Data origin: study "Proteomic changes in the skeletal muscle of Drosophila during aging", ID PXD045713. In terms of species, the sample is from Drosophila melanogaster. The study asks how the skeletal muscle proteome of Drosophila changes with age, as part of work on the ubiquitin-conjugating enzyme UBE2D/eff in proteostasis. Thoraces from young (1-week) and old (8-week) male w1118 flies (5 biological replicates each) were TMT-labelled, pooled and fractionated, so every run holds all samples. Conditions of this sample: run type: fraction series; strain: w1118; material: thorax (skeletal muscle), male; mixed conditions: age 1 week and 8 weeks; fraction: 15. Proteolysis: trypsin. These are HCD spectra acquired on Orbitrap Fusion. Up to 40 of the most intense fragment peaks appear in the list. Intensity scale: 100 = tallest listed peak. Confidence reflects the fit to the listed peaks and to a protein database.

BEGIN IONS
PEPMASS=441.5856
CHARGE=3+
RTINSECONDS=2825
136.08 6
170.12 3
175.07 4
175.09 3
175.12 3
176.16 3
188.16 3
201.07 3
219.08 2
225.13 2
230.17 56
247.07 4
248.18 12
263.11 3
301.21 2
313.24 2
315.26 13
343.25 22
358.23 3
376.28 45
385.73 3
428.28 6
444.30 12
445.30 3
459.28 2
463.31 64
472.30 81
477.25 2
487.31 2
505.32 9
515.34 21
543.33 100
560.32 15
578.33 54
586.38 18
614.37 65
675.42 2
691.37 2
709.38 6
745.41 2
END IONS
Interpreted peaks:
- y1, 376.28
- y2, 463.31
- y3, 578.33
- y4, 709.38
- b1, 343.25
- b2, 472.30
- b3, 543.33
- b4, 614.37
- b5, 745.41
- y2-H2O, 445.30
- y3-H2O, 560.32
- y4-H2O, 691.37
- a1, 315.26
- a2, 444.30
- a3, 515.34
- a4, 586.38
- int. MD-CO, 219.08
- int. MD, 247.07
- cleaved tag, 230.17
Candidate sequences: {"(tmt)-IEAAMDSK(tmt)": "high, 99%"}
PTMs: a TMT 6/10/11-plex tag on the N-terminus and a TMT 6/10/11-plex tag on K8
Elemental formula: C51[13C]8H101N11[15N]2O18S
Monoisotopic mass: 1321.7317 Da
Mass error: +2.4 ppm
Cleavages seen: 7 of 7
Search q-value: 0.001
Species: Drosophila melanogaster